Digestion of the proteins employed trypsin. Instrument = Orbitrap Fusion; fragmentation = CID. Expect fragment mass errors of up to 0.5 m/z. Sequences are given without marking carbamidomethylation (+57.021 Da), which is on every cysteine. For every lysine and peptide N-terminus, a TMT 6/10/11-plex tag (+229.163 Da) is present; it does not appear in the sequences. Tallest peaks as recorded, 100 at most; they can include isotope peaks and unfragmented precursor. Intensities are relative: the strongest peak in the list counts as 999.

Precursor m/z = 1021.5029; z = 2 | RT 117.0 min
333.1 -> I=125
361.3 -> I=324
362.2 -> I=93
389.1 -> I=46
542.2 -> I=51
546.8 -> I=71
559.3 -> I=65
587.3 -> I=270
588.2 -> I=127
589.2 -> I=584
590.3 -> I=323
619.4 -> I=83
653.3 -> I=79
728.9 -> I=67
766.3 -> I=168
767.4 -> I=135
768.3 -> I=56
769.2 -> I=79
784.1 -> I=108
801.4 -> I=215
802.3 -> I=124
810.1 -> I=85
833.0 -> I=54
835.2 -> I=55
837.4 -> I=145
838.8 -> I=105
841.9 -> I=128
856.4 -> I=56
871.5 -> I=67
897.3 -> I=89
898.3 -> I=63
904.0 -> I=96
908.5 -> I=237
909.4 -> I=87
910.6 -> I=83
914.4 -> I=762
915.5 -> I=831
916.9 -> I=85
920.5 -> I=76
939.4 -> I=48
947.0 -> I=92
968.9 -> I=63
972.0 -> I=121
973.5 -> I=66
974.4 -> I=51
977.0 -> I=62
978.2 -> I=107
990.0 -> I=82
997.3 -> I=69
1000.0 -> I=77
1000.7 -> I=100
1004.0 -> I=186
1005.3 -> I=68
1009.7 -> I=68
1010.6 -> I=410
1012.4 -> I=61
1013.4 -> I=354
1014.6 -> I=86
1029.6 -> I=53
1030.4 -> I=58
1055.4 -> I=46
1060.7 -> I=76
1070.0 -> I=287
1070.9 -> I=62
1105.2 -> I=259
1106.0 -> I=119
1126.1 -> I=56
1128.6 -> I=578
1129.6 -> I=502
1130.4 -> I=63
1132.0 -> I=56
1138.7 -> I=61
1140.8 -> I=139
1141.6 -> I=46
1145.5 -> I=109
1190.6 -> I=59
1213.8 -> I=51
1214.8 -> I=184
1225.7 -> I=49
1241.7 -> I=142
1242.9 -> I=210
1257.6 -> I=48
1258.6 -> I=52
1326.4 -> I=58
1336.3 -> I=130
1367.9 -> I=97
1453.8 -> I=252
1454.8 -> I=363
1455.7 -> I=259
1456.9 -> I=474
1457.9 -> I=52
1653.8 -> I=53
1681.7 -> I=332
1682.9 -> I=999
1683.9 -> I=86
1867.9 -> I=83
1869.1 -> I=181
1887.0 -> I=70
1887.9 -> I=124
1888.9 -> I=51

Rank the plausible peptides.
#1 MPEPTLDDIPDAEVDR, confident

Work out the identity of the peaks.
389.1 → y3
589.2 → y5
801.4 → y7
914.4 → y8
1029.6 → y9
1257.6 → y11
1681.7 → y15
361.3 → b1
587.3 → b3
1128.6 → b8
1241.7 → b9
1453.8 → b11
1653.8 → b13
1867.9 → b15
333.1 → a1
559.3 → a3
362.2 → b1 iso1
588.2 → b3 iso1
802.3 → y7 iso1
1129.6 → b8 iso1